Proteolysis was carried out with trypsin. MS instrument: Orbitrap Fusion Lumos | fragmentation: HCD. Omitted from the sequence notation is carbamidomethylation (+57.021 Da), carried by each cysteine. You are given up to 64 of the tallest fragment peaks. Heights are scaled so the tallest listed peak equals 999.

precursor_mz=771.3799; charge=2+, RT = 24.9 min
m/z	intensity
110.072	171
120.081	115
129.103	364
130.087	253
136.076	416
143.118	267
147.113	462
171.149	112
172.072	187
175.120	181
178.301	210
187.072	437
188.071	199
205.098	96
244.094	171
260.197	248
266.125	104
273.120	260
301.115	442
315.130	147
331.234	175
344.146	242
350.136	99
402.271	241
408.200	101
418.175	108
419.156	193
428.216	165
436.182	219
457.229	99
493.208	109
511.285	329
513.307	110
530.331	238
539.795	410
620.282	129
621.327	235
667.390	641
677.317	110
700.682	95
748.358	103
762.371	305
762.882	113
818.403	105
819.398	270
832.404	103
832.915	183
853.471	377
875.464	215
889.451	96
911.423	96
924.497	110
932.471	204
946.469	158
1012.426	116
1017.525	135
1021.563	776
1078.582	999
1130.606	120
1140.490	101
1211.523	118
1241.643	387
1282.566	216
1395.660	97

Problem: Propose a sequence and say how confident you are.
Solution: GGGEYGPAWHQAALK (very high, 99%)

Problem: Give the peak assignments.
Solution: 147.113 is y_1, 260.197 is y_2, 331.234 is y_3, 402.271 is y_4, 530.331 is y_5, 667.390 is y_6, 853.471 is y_7, 924.497 is y_8, 1021.563 is y_9, 511.285 is y_9^2+, 1078.582 is y_10, 539.795 is y_10^2+, 1241.643 is y_11, 621.327 is y_11^2+, 172.072 is b_3, 301.115 is b_4, 1012.426 is b_10, 1140.490 is b_11, 1211.523 is b_12, 1282.566 is b_13, 1395.660 is b_14, 129.103 is y_1-H2O, 130.087 is y_1-NH3, 513.307 is y_5-NH3, 273.120 is a_4, 762.371 is prec-H2O^2+, 187.072 is internal GE, 244.094 is internal GGE, 266.125 is internal HQ, 350.136 is internal GEY, 408.200 is internal HQAA, 110.072 is imm. H, 136.076 is imm. Y

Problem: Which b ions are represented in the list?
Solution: b3, b4, b10, b11, b12, b13 and b14.